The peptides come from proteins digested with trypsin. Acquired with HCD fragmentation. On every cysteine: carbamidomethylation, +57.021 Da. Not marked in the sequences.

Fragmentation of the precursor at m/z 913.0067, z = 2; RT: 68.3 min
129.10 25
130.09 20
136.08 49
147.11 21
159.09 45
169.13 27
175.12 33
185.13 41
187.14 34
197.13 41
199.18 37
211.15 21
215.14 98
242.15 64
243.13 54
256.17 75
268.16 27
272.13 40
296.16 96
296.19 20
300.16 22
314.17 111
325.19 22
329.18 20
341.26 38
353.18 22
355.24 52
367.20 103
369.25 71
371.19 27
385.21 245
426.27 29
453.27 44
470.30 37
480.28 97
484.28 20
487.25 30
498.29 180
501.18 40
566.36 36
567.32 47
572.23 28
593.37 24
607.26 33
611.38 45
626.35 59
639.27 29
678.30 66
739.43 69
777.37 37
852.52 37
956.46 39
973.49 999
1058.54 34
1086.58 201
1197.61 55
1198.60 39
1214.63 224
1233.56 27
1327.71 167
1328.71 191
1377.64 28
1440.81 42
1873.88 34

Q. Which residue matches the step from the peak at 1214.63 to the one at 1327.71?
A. Delta = 113.08; match: leucine or isoleucine (L/I) (residue mass 113.08).

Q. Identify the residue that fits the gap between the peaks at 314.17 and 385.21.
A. The spacing of 71.04 matches alanine (A), whose residue mass is 71.04.

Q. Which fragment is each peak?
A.
mz,ion
175.12,y1
607.26,y5
678.30,y6
777.37,y7
973.49,y9
487.25,y9²⁺
1086.58,y10
1214.63,y11
1327.71,y12
1440.81,y13
243.13,b2
314.17,b3
385.21,b4
498.29,b5
611.38,b6
739.43,b7
852.52,b8
956.46,y9-NH3
1197.61,y11-NH3
296.16,b3-H2O
367.20,b4-H2O
480.28,b5-H2O
593.37,b6-H2O
215.14,a2
169.13,int PV-CO
185.13,int IA
197.13,int PV
211.15,int IP
242.15,int LQ
256.17,int IAA
329.18,int VAGT
355.24,int LLQ
369.25,int IAAL
426.27,int ALLQ
1328.71,y12 M+1

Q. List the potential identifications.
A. EIAALLQIPVVAGTCNR
Probability correct: 0.99

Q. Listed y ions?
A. y1, y5, y6, y7, y9, y10, y11, y12 and y13.